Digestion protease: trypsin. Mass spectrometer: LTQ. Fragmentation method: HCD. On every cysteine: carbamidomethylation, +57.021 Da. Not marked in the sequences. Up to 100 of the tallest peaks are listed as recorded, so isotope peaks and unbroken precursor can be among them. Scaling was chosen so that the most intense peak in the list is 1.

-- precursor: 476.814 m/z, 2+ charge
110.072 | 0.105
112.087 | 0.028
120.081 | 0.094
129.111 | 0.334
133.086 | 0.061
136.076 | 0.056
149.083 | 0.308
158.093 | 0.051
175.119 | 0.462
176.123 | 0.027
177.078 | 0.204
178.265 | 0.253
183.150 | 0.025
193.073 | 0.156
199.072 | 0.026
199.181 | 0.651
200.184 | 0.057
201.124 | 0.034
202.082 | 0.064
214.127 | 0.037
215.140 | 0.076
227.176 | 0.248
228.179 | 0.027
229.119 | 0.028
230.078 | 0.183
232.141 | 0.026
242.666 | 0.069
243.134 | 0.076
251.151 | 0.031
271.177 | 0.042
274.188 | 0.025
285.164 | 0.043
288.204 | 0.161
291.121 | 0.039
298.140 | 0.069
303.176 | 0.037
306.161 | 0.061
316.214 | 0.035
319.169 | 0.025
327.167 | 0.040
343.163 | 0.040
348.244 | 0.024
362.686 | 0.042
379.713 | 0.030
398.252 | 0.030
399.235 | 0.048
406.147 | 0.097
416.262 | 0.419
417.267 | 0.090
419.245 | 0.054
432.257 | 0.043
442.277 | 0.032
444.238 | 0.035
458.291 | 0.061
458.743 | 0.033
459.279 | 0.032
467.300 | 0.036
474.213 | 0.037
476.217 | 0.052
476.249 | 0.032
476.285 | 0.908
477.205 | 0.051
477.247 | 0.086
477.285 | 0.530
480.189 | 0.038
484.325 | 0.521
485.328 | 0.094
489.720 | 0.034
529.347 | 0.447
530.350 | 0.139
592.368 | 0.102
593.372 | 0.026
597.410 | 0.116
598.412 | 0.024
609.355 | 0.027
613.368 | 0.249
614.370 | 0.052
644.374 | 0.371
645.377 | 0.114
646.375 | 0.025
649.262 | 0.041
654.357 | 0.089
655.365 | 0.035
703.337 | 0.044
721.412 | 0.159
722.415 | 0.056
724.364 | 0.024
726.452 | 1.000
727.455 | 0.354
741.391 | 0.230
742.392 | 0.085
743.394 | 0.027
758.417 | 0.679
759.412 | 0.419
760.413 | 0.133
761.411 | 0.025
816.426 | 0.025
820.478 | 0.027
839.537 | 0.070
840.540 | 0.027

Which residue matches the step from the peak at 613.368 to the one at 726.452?
The gap amounts to 113.084; the matching residue is leucine or isoleucine (L/I) at residue mass 113.084.

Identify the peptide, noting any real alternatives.
LIIEPLVR [99%]

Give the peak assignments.
- 112.087: imm R-17
- 158.093: y1-17
- 175.119: y1
- 176.123: y1+i
- 199.181: a2
- 200.184: a2+i
- 227.176: b2
- 228.179: b2+i
- 242.666: y4(2+)
- 274.188: y2
- 467.300: y4-17
- 484.325: y4
- 485.328: y4+i
- 613.368: y5
- 614.370: y5+i
- 726.452: y6
- 727.455: y6+i
- 839.537: y7
- 840.540: y7+i

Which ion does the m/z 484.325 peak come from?
m/z 484.325, ion y4, the last 4 residues (PLVR), charge 1+.

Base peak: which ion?
The peak at m/z 726.452 is the ion y6, which here means the last 6 residues (IEPLVR), charge 1+.